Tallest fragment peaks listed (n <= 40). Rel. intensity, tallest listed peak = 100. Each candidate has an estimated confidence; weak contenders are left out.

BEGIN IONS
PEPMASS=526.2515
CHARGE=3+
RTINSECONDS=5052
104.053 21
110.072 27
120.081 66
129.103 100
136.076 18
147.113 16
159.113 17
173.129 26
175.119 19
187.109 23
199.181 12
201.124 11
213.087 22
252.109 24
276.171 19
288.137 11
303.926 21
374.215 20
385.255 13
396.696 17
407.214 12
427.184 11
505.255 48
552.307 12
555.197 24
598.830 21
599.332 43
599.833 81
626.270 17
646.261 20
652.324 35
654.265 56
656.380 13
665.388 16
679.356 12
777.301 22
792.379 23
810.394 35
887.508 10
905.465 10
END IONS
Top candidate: NHMDGVLGTFMQAR [0.99]
Modified residues: none; Formula: C66H105N21O20S2; Monoisotopic mass: 1575.7286 Da; Precursor mass error: +2.6 ppm; Backbone bonds with an ion: 8 of 13; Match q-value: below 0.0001; Neutral mass: 1575.733 Da
What each peak is: y1 (175.119); y3 (374.215); y4 (505.255); y5 (652.324); y7 (810.394); b2 (252.109); b5 (555.197); b6 (654.265); y7-H2O (792.379); y7-H2O(2+) (396.696); y8-H2O (905.465); a6 (626.270); imm. M (104.053); imm. H (110.072); imm. F (120.081)

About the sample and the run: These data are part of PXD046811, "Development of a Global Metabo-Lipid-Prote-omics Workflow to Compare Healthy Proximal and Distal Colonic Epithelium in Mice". Sample: Mus musculus. Digestion: trypsin. Acquired on Q Exactive HF-X with HCD.